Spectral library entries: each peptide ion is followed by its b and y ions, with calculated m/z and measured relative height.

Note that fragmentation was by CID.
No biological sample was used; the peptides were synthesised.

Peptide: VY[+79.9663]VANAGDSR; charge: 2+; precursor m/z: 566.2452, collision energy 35
262.151(46) <y2>
343.105(81) <b2>
377.178(5) <y3>
395.196(2) <y8^2+>
434.199(47) <y4>
442.174(56) <b3>
505.237(37) <y5>
513.211(35) <b4>
516.711(2) <y9^2+>
619.279(52) <y6>
627.254(17) <b5>
690.317(65) <y7>
698.291(24) <b6>
755.312(2) <b7>
789.385(100) <y8>
870.339(16) <b8>
1032.415(8) <y9>

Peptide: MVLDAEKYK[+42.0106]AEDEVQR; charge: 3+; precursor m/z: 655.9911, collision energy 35
231.116(13) <b2>
303.178(3) <y2>
344.200(4) <b3>
402.246(4) <y3>
423.701(2) <y7^2+>
459.227(4) <b4>
508.754(3) <y8^2+>
530.264(3) <b5>
531.289(6) <y4>
560.789(11) <b9^2+>
590.286(3) <y9^2+>
596.308(7) <b10^2+>
646.315(10) <y5>
659.307(1) <b6>
718.342(2) <b12^2+>
718.854(11) <y11^2+>
754.373(11) <y12^2+>
775.358(10) <y6>
782.864(3) <b13^2+>
787.402(1) <b7>
811.886(53) <y13^2+>
832.398(4) <b14^2+>
846.395(15) <y7>
868.429(100) <y14^2+>
896.427(12) <b15^2+>
917.963(14) <y15^2+>
950.465(2) <b8>
1120.571(2) <b9>
1191.608(1) <b10>

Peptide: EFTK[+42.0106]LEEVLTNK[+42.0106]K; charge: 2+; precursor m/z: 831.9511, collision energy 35
317.218(17) <y2>
378.166(1) <b3>
431.261(36) <y3>
532.309(100) <y4>
548.271(4) <b4>
616.824(2) <b10^2+>
643.372(38) <y10^2+>
645.393(81) <y5>
661.356(15) <b5>
693.896(27) <y11^2+>
744.461(32) <y6>
758.898(3) <b12^2+>
767.430(2) <y12^2+>
790.398(10) <b6>
873.504(41) <y7>
919.441(9) <b7>
1002.547(78) <y8>
1018.509(35) <b8>
1115.631(47) <y9>
1131.593(45) <b9>
1232.641(18) <b10>
1285.736(8) <y10>
1346.684(3) <b11>
1386.784(3) <y11>
1516.789(10) <b12>